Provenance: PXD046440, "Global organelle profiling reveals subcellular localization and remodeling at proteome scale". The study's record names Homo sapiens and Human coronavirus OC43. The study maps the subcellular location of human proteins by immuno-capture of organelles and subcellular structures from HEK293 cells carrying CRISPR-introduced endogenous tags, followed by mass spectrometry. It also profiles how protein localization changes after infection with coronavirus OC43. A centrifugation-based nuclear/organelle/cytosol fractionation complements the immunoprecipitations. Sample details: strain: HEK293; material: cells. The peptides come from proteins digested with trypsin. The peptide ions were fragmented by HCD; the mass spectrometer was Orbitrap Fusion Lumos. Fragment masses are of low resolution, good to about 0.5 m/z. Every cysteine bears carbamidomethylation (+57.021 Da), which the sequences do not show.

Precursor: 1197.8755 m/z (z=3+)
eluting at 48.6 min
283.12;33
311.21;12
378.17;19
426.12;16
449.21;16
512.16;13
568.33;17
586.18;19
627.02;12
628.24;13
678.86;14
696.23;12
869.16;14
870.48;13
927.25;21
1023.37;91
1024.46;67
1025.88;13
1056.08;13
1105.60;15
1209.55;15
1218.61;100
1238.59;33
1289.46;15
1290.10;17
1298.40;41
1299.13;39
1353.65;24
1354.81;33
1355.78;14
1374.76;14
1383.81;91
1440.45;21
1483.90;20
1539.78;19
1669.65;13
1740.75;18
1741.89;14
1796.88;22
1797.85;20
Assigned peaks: 283.12 [a(2)], 311.21 [b(2)], 378.17 [y(4)], 426.12 [b(3)], 449.21 [y(5)], 512.16 [a(4) or y(10) 2+], 568.33 [y(6)-H2O], 586.18 [y(6)], 627.02 [b(5)], 696.23 [b(6)-H2O], 869.16 [y(8)], 870.48 [y(17) 2+], 927.25 [b(17) 2+], 1023.37 [y(10)], 1024.46 [y(10) isotope], 1209.55 [y(24)-NH3 2+ or y(24)-H2O 2+], 1238.59 [y(12)], 1289.46 [y(25)-H2O 2+ or y(25)-NH3 2+], 1298.40 [y(25) 2+], 1353.65 [y(13)], 1354.81 [y(26) 2+], 1539.78 [y(15)], 1796.88 [y(18)], 1797.85 [y(18) isotope]
ID: YFDNSSLGLCPEVQNAGAESVDSQPGPWHASSGK
How sure: probable
Modified residues: only the fixed ones; Calculated monoisotopic mass: 3590.6008 Da; Explained intensity: 58%; Cleavages seen: 15 of 33; Species: Homo sapiens; Neutral mass: 3590.605 Da; Stretches of unproven order: Y1-F2, N4-S5, S6-G8, C10-A16, A18-E19, S20-V21, S23-Q24, P25-G26, P27-W28, S31-K34